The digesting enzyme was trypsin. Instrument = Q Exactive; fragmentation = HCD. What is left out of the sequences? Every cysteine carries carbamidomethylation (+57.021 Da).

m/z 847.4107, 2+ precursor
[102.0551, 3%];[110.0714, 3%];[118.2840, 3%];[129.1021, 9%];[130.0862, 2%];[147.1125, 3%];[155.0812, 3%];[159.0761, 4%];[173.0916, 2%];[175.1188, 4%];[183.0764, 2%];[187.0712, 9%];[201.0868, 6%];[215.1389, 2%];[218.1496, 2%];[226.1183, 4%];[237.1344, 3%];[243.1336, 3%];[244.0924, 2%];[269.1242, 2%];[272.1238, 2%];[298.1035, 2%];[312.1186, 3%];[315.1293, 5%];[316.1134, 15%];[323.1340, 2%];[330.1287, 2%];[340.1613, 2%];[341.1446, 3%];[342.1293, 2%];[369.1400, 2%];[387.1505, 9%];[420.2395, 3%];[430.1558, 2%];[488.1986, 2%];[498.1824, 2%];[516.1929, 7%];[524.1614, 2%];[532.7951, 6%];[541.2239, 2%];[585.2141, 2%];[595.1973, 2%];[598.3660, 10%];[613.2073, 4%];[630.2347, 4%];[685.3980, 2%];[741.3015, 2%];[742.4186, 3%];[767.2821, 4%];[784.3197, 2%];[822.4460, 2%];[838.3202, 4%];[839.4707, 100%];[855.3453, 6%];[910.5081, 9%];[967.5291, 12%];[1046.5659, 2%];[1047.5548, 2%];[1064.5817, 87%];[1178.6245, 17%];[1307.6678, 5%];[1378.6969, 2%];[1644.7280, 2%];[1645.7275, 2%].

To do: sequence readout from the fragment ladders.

The precursor appears at m/z 847.4107 with charge 2+; its neutral mass is 1692.807 Da.

y ions read from the C-terminal end; the starting point is water plus a proton (19.018):
y1 175.1188: +156.1010 = R
y? 598.3660: +423.2472 = an open gap
y? 685.3980: +87.0320 = S
y? 742.4186: +57.0206 = G
y? 839.4707: +97.0521 = P
y? 910.5081: +71.0374 = A
y? 967.5291: +57.0210 = G
y? 1064.5817: +97.0526 = P
y? 1178.6245: +114.0428 = N
y? 1307.6678: +129.0433 = E
y? 1378.6969: +71.0291 = A
Step from the final y ion to the whole peptide (MH+): 315.12 = a mass that would fit E + W

b-ion series, N-terminus onward, starting at 1.007 (a proton):
b? 187.0712: +186.0639 = a mass that would fit W, or A + D, or E + G
b? 316.1134: +129.0422 = E
b? 387.1505: +71.0371 = A
b? 516.1929: +129.0424 = E
b? 630.2347: +114.0418 = N
b? 855.3453: +225.1106 = a mass that would fit P + Q

These singly charged ions give only part of the sequence: <186.0639>EAENPGAPGS<423.2472>R.

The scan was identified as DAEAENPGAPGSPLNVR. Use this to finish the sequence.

- DA: calculated 186.064, observed 186.0639
- PLNV: calculated 423.248, observed 423.2472
Calculated mass 1692.807 Da; observed 1692.807 Da.

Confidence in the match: very high
Marked peaks:
102.0551,imm. E
155.0812,internal-PG
159.0761,a2+
173.0916,internal-AE-CO
175.1188,y1+
183.0764,internal-AE-H2O
187.0712,b2+
201.0868,internal-AE
226.1183,internal-PGA
244.0924,internal-EN
269.1242,internal-NPG
272.1238,internal-AEA
298.1035,b3-H2O+
312.1186,internal-EAE-H2O
315.1293,internal-AEN
316.1134,b3+
323.1340,internal-ENP-H2O
330.1287,internal-EAE
340.1613,internal-NPGA
341.1446,internal-ENP
369.1400,b4-H2O+
387.1505,b4+
420.2395,y8++
488.1986,a5+
498.1824,b5-H2O+
516.1929,b5+
532.7951,y11++
598.3660,y5+
613.2073,b6-NH3+
630.2347,b6+
685.3980,y6+
742.4186,y7+
767.2821,b8-NH3+
822.4460,y8-NH3+
838.3202,b9-NH3+
839.4707,y8+
855.3453,b9+
910.5081,y9+
967.5291,y10+
1046.5659,y11-H2O+
1047.5548,y11-NH3+
1064.5817,y11+
1178.6245,y12+
1307.6678,y13+
1378.6969,y14+